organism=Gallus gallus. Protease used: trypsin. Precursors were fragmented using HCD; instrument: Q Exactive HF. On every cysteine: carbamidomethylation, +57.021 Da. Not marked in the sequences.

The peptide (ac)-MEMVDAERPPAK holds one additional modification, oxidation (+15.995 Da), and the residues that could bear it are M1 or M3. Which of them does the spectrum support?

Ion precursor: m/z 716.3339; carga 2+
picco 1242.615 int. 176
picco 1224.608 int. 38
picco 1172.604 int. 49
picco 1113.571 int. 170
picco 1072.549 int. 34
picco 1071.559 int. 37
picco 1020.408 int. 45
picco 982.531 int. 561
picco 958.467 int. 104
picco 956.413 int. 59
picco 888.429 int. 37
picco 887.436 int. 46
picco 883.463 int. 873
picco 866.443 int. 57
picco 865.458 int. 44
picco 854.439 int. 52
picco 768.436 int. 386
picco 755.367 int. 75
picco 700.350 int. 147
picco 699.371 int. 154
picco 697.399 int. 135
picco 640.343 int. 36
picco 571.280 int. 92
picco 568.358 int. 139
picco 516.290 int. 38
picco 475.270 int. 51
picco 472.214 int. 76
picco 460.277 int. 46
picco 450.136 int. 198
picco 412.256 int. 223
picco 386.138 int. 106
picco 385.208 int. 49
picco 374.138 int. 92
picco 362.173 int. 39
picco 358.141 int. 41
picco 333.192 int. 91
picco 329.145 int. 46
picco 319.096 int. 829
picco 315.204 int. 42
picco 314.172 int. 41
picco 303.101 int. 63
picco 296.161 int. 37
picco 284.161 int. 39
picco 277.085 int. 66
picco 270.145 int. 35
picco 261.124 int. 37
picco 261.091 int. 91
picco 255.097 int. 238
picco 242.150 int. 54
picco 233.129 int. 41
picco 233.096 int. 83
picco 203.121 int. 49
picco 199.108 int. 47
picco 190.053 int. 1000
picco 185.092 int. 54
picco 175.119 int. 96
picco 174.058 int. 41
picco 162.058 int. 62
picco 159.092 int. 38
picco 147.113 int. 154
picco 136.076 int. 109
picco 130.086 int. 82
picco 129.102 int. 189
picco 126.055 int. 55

The site of modification is M1; the peptide is (ac)-M(ox)EMVDAERPPAK. Localization to M1 is in line with b1 at 190.053, b2 at 319.096 and y11 at 1242.615; localization to M3 is not.

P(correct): 99%
What each peak is: {"y1-H2O": 129.102, "y1-NH3": 130.086, "y1": 147.113, "a1": 162.058, "b1": 190.053, "internal EM-CO": 233.096, "b2-CH4SO": 255.097, "internal EM": 261.091, "y3": 315.204, "b2": 319.096, "b3-CH4SO": 386.138, "y4": 412.256, "b3": 450.136, "internal DAER": 472.214, "y5": 568.358, "y6": 697.399, "y7": 768.436, "y8-H2O": 865.458, "y8-NH3": 866.443, "y8": 883.463, "b8-CH4SO": 956.413, "y9": 982.531, "b8": 1020.408, "y10": 1113.571, "y11-H2O": 1224.608, "y11": 1242.615}